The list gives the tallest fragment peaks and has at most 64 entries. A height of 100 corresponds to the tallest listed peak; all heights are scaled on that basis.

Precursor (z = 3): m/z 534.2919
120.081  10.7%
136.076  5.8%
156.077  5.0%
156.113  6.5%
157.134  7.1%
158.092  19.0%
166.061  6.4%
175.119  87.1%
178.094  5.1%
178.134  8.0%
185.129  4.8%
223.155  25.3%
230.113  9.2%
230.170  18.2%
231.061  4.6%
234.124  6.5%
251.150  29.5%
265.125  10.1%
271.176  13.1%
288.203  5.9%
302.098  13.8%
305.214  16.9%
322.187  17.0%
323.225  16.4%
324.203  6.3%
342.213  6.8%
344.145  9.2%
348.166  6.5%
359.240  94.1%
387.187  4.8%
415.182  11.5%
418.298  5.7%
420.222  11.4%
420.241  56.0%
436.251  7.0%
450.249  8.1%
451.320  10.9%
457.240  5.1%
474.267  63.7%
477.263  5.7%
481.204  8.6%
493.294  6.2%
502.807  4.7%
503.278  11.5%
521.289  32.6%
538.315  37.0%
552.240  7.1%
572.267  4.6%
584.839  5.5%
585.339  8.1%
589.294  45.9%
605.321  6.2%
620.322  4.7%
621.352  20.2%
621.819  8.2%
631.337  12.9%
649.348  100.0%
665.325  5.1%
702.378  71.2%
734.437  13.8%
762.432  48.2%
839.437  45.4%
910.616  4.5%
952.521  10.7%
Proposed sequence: (tmtpro)-DTQLHLDDALR
Certainty: very strong, 99%
Modified residues: a TMTpro tag on the N-terminus
Theoretical neutral mass: 1599.8541 Da
Mass error: -0.2 ppm
Matched intensity: 79%
Precursor neutral mass: 1599.854 Da
Order taken from the database: none
Ion assignments: AL-CO internal (157.134), y1-NH3 (158.092), y1 (175.119), AL internal (185.129), LH-CO internal (223.155), TQ internal (230.113), DD internal (231.061), LH internal (251.150), y2-NH3 (271.176), y2 (288.203), DDA internal (302.098), cleaved tag (305.214), y3-NH3 (342.213), LDD internal (344.145), y3 (359.240), LDDA internal (415.182), y7 2+ (420.222), b1 (420.241), b5 2+ (450.249), y4-NH3 (457.240), y4 (474.267), HLDD internal (481.204), a2 (493.294), b2-H2O (503.278), b2 (521.289), y5-NH3 (572.267), y5 (589.294), a3 (621.352), b8 2+ (621.819), b3-H2O (631.337), b3 (649.348), y6 (702.378), a4 (734.437), b4 (762.432), y7 (839.437), y8 (952.521)

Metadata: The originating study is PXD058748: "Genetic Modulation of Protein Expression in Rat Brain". The sample originates from Rattus norvegicus. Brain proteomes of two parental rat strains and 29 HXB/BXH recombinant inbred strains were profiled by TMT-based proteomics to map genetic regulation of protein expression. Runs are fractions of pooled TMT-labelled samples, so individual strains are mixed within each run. Sample details: material: whole brain. Cleavage enzyme: trypsin. Recorded with HCD fragmentation (instrument: Orbitrap Fusion).